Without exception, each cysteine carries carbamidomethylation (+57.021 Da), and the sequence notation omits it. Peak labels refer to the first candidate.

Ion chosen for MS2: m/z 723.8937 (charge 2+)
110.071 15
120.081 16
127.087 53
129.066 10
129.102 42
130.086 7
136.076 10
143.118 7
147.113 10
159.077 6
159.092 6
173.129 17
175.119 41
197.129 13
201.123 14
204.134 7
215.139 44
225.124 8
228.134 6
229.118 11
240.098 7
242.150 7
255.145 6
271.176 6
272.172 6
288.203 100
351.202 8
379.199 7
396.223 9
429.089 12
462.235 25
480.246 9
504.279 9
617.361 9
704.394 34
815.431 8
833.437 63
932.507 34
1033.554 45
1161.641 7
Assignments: y_1 +R = 175.12, y_2 +I = 288.20, y_4 +TD = 504.28, y_5 +I = 617.36, y_6 +S = 704.39, y_7 +E = 833.44, y_8 +V = 932.51, y_9 +T = 1033.55, y_10 +K = 1161.64, y_2-NH3 = 271.18, y_7-H2O = 815.43, b_3-H2O = 396.22, internal TV-CO = 173.13, internal IT-H2O = 197.13, internal TV = 201.12, internal IT = 215.14, internal VE = 229.12
Candidate: [Carbamyl]-EIKTVESITDIR
Probability: 0.98
Not ruled out: none
Formula: C61H107N17O23 | Calculated mass: 1445.7726 Da | Precursor mass error: +0.2 ppm | Intensity explained: 61% | Protein match: Lysosome-associated membrane glycoprotein 1 (LAMP1, P11279) | Observed mass: 1445.773 Da

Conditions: Organism: Homo sapiens. Sample conditions: clinical group: histologically normal; time: adult; material: monocytes; extract: SDS-PAGE gel protein fractionation; method: gel fractionation, LTQ Orbitrap Velos; fraction: 31. The sample was digested using trypsin. Ions fragmented via HCD.